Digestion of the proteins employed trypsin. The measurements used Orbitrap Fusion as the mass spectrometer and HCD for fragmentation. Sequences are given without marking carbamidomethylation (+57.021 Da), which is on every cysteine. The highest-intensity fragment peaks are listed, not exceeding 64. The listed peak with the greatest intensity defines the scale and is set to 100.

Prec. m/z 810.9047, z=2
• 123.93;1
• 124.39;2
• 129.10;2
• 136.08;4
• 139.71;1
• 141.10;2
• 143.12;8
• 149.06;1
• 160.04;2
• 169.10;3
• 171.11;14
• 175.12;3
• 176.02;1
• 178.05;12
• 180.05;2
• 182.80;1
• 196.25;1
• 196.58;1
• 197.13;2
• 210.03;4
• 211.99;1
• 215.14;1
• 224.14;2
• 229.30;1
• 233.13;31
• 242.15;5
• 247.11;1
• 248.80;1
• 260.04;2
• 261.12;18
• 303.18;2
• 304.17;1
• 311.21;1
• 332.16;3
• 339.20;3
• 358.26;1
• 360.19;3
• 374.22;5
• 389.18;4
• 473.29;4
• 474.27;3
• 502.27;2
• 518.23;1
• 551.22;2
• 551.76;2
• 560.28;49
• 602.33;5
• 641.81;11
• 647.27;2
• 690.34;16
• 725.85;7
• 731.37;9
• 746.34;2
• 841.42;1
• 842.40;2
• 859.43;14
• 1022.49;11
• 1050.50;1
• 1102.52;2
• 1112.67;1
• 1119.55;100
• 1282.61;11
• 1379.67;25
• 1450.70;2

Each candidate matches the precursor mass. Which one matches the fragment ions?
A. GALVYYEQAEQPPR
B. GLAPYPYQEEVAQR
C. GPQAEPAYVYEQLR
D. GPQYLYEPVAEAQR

(B)
Count of matched b and y ions: 4 for A, 20 for B, 1 for C and 3 for D.

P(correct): 0.99
Fragment assignments: y9 1119.55; y9 2+ 560.28; int PY-CO 233.13; y11 1379.67; int PY 261.12; y11 2+ 690.34; y7 859.43; b2 171.11; y10 1282.61; y10 2+ 641.81; y8 1022.49; y6 731.37; a2 143.12; y12 2+ 725.85; y5 602.33; b3 242.15; y3 374.22; Imm-Y 136.08; int PYQ 389.18; y4 473.29; int AP 169.10; b4 339.20; a5 474.27; int APY 332.16; y1 175.12; y9-NH3 2+ 551.76; y9-NH3 1102.52; b5 502.27; y12 1450.70; b3-H2O 224.14; y7-NH3 842.40; int AP-CO 141.10; int PYQEEV 746.34; y2 303.18; int PYQEE 647.27; int PYQE 518.23; y7-H2O 841.42; a4 311.21